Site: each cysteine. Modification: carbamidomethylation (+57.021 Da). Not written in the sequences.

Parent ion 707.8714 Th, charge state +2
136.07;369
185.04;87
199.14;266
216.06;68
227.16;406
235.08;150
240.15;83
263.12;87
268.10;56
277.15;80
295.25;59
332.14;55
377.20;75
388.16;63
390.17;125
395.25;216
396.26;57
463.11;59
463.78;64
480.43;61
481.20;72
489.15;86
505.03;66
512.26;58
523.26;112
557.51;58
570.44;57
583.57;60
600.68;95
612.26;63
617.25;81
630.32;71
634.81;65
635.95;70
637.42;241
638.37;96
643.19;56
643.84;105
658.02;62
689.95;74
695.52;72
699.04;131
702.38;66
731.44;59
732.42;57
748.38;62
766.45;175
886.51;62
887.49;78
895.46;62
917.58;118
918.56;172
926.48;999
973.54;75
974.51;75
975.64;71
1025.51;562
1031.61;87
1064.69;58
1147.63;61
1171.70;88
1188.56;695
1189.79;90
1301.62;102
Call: ILYVCENQPLR(+10) (prob. 99%)
Chemical formula: C56[13C]6H101N13[15N]4O18S | Calculated mass: 1413.7314 Da | Precursor error: -2.2 ppm | Share of listed intensity explained: 60% | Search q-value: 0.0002 | Neutral mass: 1413.728 Da
Peak labels:
136.07;369 (imm. Y)
185.04;87 (y1)
199.14;266 (a2)
216.06;68 (?)
227.16;406 (b2)
235.08;150 (?)
240.15;83 (?)
263.12;87 (?)
268.10;56 (?)
277.15;80 (?)
295.25;59 (?)
332.14;55 (?)
377.20;75 (y3-H2O)
388.16;63 (?)
390.17;125 (b3)
395.25;216 (y3)
396.26;57 (y3 13C)
463.11;59 (?)
463.78;64 (y7^2)
480.43;61 (?)
481.20;72 (?)
489.15;86 (b4)
505.03;66 (?)
512.26;58 (?)
523.26;112 (y4)
557.51;58 (?)
570.44;57 (?)
583.57;60 (?)
600.68;95 (?)
612.26;63 (?)
617.25;81 (?)
630.32;71 (?)
634.81;65 (?)
635.95;70 (?)
637.42;241 (y5)
638.37;96 (y5 13C)
643.19;56 (?)
643.84;105 (?)
658.02;62 (?)
689.95;74 (?)
695.52;72 (?)
699.04;131 (parent-H2O^2)
702.38;66 (?)
731.44;59 (?)
732.42;57 (?)
748.38;62 (y6-H2O)
766.45;175 (y6)
886.51;62 (?)
887.49;78 (?)
895.46;62 (?)
917.58;118 (?)
918.56;172 (?)
926.48;999 (y7)
973.54;75 (?)
974.51;75 (?)
975.64;71 (?)
1025.51;562 (y8)
1031.61;87 (?)
1064.69;58 (?)
1147.63;61 (?)
1171.70;88 (?)
1188.56;695 (y9)
1189.79;90 (?)
1301.62;102 (y10)

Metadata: In terms of species, the sample is from Homo sapiens. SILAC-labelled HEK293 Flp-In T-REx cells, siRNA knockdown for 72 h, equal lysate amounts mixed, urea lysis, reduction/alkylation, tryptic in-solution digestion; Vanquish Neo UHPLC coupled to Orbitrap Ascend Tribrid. The sample: strain: HEK293 Flp-In T-REx; material: whole cell lysate; medium: SILAC DMEM high glucose with 10% dialyzed FBS; time: 72 h after siRNA transfection; silac mix: TRABD siRNA versus non-targeting siRNA. Protease for the digest: trypsin. Spectra from Orbitrap Ascend, fragmentation method HCD. Fragment m/z values are accurate only to about 0.5.